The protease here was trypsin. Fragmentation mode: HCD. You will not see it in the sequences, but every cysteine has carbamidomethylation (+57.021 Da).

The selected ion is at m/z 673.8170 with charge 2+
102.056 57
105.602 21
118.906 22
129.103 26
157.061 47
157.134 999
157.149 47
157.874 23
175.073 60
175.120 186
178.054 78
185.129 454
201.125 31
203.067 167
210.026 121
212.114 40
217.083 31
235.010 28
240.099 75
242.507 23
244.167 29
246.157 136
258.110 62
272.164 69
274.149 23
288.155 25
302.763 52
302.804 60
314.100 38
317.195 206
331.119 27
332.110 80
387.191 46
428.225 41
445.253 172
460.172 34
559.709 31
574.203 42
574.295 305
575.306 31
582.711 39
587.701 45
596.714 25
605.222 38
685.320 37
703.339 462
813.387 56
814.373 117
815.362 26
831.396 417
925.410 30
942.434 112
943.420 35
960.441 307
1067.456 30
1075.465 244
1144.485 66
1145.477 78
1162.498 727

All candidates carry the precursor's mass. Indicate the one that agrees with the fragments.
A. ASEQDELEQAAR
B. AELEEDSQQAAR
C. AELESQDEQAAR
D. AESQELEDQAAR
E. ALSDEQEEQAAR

E = ALSDEQEEQAAR.

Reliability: almost certain
Annotation:
157.134  a2
1162.498  y10
703.339  y6
185.129  b2
831.396  y7
960.441  y8
574.295  y5
1075.465  y9
317.195  y3
175.120  y1
445.253  y4
203.067  internal SD
246.157  y2
814.373  y7-NH3
942.434  y8-H2O
332.110  internal SDE
1145.477  y10-NH3
240.099  internal EQ-H2O
272.164  b3
1144.485  y10-H2O
258.110  internal EQ
175.073  internal SD-CO
102.056  immonium E
813.387  y7-H2O
387.191  b4
428.225  y4-NH3
314.100  internal SDE-H2O
685.320  y6-H2O
943.420  y8-NH3
460.172  internal SDEQ
201.125  internal LS
244.167  a3